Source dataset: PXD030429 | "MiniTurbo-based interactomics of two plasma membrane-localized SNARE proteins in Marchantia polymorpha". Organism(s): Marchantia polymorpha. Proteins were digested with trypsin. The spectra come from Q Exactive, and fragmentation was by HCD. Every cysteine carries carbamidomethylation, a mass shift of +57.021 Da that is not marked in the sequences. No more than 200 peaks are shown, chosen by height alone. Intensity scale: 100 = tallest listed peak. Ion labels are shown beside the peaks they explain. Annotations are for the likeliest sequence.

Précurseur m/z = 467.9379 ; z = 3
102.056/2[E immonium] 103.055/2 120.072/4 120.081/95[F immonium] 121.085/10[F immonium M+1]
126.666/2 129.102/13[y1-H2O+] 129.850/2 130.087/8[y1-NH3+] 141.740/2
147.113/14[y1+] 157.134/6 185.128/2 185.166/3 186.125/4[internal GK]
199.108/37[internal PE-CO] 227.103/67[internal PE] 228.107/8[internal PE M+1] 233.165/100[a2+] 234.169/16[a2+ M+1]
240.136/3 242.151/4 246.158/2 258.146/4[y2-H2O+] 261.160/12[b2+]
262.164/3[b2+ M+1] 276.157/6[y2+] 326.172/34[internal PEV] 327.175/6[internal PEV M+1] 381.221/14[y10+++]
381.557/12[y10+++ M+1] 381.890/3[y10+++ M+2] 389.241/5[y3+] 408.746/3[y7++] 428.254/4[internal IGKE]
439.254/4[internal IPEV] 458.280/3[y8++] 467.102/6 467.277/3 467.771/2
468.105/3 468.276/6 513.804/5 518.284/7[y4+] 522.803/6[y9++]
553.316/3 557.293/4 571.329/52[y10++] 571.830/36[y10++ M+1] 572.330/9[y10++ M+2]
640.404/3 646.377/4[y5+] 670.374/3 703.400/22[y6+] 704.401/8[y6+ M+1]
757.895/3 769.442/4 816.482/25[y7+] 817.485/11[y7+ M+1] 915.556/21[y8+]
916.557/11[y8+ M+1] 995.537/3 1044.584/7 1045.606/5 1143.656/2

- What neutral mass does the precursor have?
  1400.792 Da; that is (m/z − 1.00728) times 3.

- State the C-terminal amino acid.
  K, that is, lysine.

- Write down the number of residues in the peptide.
  A total of 12 residues.

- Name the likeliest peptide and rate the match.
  {"FIPEVIGKEIEK": "99%"}